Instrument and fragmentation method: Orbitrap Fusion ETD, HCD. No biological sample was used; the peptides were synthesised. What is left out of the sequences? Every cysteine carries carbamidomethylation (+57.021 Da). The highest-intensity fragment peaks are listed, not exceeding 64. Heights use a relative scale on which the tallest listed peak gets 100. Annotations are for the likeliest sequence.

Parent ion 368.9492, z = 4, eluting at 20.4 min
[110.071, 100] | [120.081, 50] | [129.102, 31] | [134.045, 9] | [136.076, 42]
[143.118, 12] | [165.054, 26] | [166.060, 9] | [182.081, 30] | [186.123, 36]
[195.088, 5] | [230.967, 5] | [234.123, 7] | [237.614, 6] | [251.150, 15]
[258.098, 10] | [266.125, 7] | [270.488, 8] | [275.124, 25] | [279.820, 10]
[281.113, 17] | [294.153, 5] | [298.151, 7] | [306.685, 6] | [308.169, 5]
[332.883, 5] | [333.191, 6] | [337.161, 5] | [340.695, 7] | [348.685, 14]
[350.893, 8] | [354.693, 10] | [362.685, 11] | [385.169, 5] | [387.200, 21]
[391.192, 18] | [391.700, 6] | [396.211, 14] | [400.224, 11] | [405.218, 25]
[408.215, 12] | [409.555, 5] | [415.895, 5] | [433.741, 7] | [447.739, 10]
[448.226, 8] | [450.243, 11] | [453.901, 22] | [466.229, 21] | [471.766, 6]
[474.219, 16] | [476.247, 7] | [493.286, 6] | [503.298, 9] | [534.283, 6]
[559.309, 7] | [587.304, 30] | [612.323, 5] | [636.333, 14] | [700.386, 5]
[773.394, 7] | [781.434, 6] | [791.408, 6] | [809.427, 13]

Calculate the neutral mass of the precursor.
1471.768 Da [(m/z − 1.00728) × 4].

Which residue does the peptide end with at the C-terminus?
D, aspartate.

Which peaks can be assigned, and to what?
134.045: y1 +D | 281.113: y2 +F | 466.229: y4 +GK | 636.333: y6 +GI | 773.394: y7 +H | 387.200: y7++ | 408.215: y11+++ | 453.901: y12+++ +H | 251.150: b2 +IH | 587.304: b5 +HQA | 294.153: b5++ | 700.386: b6 +I | 279.820: b7+++ +H | 447.739: b8++ +G | 391.192: y3-H2O | 534.283: y10-H2O++ | 559.309: a5 | 186.123: int. GK | 195.088: int. HG | 266.125: int. HQ | 275.124: int. HH | 308.169: int. IHG | 333.191: int. GKF | 337.161: int. HQA | 450.243: int. HQAI | 474.219: int. HHQA | 110.071: immonium H | 120.081: immonium F

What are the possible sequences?
IHHQAIHGIGKFD
Confidence: 0.99
Runners-up: none

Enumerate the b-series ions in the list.
b2, b5, b6, b7 and b8.

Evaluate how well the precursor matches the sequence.
By calculation the m/z is 368.9494, which means an error of -0.5 ppm.